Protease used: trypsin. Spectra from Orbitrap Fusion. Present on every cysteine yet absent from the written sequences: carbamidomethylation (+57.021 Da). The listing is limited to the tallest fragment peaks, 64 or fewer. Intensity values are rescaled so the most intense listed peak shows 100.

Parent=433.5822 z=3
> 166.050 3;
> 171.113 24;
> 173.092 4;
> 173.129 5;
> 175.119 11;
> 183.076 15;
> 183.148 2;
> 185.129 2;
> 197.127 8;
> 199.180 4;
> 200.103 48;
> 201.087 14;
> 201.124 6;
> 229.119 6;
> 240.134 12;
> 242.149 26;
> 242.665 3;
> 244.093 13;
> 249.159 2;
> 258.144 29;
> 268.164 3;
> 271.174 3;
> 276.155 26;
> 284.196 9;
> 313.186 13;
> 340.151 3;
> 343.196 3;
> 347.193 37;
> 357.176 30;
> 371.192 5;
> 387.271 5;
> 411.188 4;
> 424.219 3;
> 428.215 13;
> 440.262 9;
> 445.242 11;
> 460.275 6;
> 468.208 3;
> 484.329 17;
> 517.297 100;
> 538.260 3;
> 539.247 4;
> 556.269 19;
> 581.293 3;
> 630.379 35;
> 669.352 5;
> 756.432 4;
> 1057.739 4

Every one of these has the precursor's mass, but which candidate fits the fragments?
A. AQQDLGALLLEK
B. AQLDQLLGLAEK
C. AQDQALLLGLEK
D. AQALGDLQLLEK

B, sequence AQLDQLLGLAEK. Matching the b and y ions to the spectrum gives 3 for A, 10 for B, 2 for C and 5 for D.

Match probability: 99%
Labelled peaks: 276.16: y2+; 347.19: y3+; 460.28: y4+; 517.30: y5+; 630.38: y6+; 200.10: b2+; 313.19: b3+; 428.22: b4+; 556.27: b5+; 669.35: b6+; 258.14: y2-H2O+; 183.08: b2-NH3+; 411.19: b4-NH3+; 538.26: b5-H2O+; 539.25: b5-NH3+; 171.11: int. LG; 173.09: int. AE-CO; 185.13: int. LA; 201.09: int. AE; 201.12: int. LD-CO; 229.12: int. LD; 242.15: int. QL; 244.09: int. DQ; 284.20: int. LLG; 357.18: int. QLD; 371.19: int. GLAE